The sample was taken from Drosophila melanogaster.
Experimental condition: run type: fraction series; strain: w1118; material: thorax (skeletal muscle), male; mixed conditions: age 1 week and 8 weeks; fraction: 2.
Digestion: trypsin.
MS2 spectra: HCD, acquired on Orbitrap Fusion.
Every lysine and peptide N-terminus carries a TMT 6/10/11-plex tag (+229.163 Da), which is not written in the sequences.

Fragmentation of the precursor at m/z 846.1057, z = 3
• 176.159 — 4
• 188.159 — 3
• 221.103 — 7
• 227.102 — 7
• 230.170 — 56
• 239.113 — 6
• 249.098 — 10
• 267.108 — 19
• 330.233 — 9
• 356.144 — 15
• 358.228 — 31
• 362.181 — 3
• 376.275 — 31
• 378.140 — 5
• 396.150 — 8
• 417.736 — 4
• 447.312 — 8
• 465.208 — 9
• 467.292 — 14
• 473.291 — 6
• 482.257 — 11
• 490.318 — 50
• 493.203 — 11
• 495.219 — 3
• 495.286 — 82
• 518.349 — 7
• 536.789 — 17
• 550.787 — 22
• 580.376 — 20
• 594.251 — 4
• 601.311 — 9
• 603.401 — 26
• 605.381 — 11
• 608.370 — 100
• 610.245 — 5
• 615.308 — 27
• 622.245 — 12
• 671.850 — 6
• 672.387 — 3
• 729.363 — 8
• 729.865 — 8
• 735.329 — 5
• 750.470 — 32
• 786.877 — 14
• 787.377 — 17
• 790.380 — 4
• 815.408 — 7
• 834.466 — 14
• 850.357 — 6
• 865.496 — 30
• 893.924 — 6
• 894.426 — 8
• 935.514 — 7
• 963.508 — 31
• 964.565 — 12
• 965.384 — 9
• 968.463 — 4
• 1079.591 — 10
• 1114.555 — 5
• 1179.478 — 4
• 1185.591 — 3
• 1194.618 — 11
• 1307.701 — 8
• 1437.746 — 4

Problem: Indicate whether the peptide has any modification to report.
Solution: Modifications to report: none.

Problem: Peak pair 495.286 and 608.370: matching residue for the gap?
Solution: Difference 113.084, in line with leucine or isoleucine (L/I) (residue mass 113.084).

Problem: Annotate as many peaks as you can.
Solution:
608.370 b3
495.286 b2
230.170 tag ion
490.318 y2
750.470 y4
963.508 b6
358.228 b1
376.275 y1
865.496 y5
615.308 b8++
603.401 y3
550.787 b7++
580.376 a3
267.108 internal EH
787.377 b11++ 13C
356.144 internal PEE
786.877 b11++
834.466 b5
467.292 a2
964.565 y6
622.245 internal PEEHE
493.203 internal PEEH
1194.618 y8
482.257 b6++
1079.591 y7
249.098 internal EH-H2O
330.233 a1
894.426 b13++ 13C
729.865 b10++ 13C
729.363 b10++
396.150 internal EEH
1307.701 y9
227.102 internal PE
935.514 a6
239.113 internal EH-CO
671.850 b9++
473.291 y2-NH3
893.924 b13++
735.329 internal PEEHEL
378.140 internal EEH-H2O
417.736 b5++
495.219 internal HELD

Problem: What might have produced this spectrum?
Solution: QHIPEEHELDDVDFINK (confidence 0.99)

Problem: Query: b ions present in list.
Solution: b1, b2, b3, b5, b6, b7, b8, b9, b10, b11 and b13.

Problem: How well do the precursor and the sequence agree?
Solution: Referenced to the computed m/z of 846.1076, the error is -2.3 ppm.

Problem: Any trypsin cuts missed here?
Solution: No, none.